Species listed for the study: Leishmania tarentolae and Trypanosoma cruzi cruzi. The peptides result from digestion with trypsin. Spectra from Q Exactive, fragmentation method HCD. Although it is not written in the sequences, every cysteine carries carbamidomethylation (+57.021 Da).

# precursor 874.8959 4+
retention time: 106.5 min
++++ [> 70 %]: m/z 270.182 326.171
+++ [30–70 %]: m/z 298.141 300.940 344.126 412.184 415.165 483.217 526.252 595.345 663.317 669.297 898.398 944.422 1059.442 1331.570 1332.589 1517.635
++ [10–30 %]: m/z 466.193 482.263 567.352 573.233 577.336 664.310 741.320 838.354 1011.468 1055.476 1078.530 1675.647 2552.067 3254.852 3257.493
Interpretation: GVLPDLPMDASAPAENATAASADGGGTDGSHHYESK, 90%
Modified residues: none | Molecular formula: C145H222N42O57S | Calculated monoisotopic mass: 3495.5485 Da | Precursor error: +1.7 ppm | Share of listed intensity explained: 69% | Protein's organism: Leishmania tarentolae | Observed mass: 3495.554 Da
Fragment matches: 326.171 [internal-LPD] | 270.182 [b3] | 595.345 [b6] | 1331.570 [y13] | 944.422 [y8] | 415.165 [internal-PMDA] | 344.126 [internal-PMD] | 412.184 [internal-PAEN] | 298.141 [internal-PAE] | 663.317 [y5] | 669.297 [internal-PDLPMD] | 1517.635 [y15] | 1059.442 [y9] | 526.252 [y4] | 482.263 [b5] | 1078.530 [b11-18] | 573.233 [internal-PMDASA] | 567.352 [a6] | 838.354 [y17^2] | 577.336 [b6-18]